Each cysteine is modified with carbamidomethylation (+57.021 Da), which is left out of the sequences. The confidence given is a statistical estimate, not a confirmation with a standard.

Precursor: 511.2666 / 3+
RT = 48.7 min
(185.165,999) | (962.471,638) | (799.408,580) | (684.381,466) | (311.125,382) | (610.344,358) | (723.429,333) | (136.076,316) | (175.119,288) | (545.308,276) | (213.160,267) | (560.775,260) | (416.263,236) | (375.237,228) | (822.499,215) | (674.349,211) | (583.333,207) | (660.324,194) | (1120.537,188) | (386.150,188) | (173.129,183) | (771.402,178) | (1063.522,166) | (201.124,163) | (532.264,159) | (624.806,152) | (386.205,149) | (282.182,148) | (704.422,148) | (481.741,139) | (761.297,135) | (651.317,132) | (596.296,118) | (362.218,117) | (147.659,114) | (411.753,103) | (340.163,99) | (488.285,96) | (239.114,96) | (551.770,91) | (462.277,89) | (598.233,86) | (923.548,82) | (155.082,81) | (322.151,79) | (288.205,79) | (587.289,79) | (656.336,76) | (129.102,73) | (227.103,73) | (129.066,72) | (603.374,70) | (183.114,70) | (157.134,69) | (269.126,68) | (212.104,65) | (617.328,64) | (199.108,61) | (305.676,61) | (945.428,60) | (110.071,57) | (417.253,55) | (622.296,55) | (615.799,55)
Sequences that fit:
1. VIAGAGTYDTAHSIR, 0.99
Modified residues: none; Formula: C66H106N20O22; Cleavages seen: 12 of 14; Observed mass: 1530.778 Da; Residues whose order the peaks leave open: V1-I2, A11-H12
Fragment matches: imm H 110.071, internal AG 129.066, imm Y 136.076, internal SI-28 173.129, y1 175.119, internal SI-18 183.114, a2 185.165, internal SI 201.124, b2 213.160, y2 288.205, y3 375.237, y8(2+) 481.741, y9(2+) 532.264, y10-18(2+) 551.770, y10(2+) 560.775, y5 583.333, y11-18(2+) 587.289, y11(2+) 596.296, y12-18(2+) 615.799, y12(2+) 624.806, y13-18(2+) 651.317, y13(2+) 660.324, y6 684.381, y7 799.408, y8 962.471, y9 1063.522, y10 1120.537
Likely co-fragmented peptide: THM[Oxidation]PDYPEEGALR (3+), giving b2 239.114, b3 386.150, y4 416.263, y5 545.308, b5 598.233, y6 674.349, b6 761.297, y7 771.402

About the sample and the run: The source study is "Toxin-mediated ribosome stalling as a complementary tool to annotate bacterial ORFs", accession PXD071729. Source species: Mycobacterium tuberculosis H37Rv. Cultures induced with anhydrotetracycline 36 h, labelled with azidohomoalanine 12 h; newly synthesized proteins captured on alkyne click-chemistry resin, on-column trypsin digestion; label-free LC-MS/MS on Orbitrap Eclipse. Protein digestion was performed with trypsin. MS instrument: Orbitrap Eclipse.